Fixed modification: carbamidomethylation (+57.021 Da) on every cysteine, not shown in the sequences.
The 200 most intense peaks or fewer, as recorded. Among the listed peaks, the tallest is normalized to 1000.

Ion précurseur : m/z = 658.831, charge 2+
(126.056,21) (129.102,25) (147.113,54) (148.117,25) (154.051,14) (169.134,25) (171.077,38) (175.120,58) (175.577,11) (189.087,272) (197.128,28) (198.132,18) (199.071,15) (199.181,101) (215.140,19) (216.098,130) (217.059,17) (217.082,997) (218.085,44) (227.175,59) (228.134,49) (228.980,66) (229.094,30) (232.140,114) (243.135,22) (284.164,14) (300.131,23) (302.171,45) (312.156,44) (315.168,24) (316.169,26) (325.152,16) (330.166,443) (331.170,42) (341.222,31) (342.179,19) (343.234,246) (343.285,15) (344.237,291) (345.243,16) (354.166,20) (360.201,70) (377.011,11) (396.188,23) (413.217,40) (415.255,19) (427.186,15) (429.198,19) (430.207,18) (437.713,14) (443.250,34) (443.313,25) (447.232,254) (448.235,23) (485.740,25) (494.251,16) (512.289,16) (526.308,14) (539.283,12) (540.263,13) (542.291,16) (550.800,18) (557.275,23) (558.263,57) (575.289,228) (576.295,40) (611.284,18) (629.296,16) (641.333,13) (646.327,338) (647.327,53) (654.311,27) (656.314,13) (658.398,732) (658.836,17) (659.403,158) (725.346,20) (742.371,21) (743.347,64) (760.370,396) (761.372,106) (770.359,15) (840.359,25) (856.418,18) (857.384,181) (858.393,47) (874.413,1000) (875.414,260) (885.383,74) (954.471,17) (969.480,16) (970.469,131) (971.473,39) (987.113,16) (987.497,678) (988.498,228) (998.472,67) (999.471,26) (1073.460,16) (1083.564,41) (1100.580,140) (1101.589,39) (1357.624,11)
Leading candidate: SEILNNAQSQGR (confidence 99%)
Molecular formula: C52H89N19O21
Theoretical neutral mass: 1315.6480 Da
Explained intensity: 75%
Bond coverage: 10 of 11
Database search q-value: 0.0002
Neutral mass: 1315.647 Da
Ion assignments: 175.120 [y1], 189.087 [a2], 199.071 [b2-H2O], 199.181 [internal IL-CO], 215.140 [internal EI-CO], 216.098 [internal QS], 217.082 [b2], 218.085 [b2 isotope], 227.175 [internal IL], 228.134 [internal LN], 229.094 [internal NN], 232.140 [y2], 243.135 [internal EI], 300.131 [internal NNA], 302.171 [a3], 312.156 [b3-H2O], 330.166 [b3], 331.170 [b3 isotope], 342.179 [internal LNN], 360.201 [y3], 413.217 [internal LNNA], 415.255 [a4], 429.198 [y8-NH3++], 430.207 [y4-NH3], 437.713 [y8++], 443.250 [b4], 447.232 [y4], 448.235 [y4 isotope], 485.740 [y9-NH3++], 494.251 [y9++], 539.283 [b5-H2O], 540.263 [b5-NH3], 550.800 [y10++], 557.275 [y5-H2O], 558.263 [y5-NH3], 575.289 [y5], 576.295 [y5 isotope], 629.296 [y6-NH3], 646.327 [y6], 647.327 [y6 isotope], 654.311 [b6-NH3], 658.836 [parent++], 725.346 [b7-NH3], 742.371 [b7], 743.347 [y7-NH3], 760.370 [y7], 761.372 [y7 isotope], 857.384 [y8-NH3], 858.393 [y8-NH3 isotope], 874.413 [y8], 875.414 [y8 isotope], 969.480 [y9-H2O], 970.469 [y9-NH3], 971.473 [y9-NH3 isotope], 987.497 [y9], 988.498 [y9 isotope], 1083.564 [y10-NH3], 1100.580 [y10], 1101.589 [y10 isotope]

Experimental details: The sample: organism: Metallosphaera javensis; material: whole cells; treatment: none (host monoculture). Digestion enzyme: trypsin. Instrument: Orbitrap Exploris 480; fragmentation: HCD.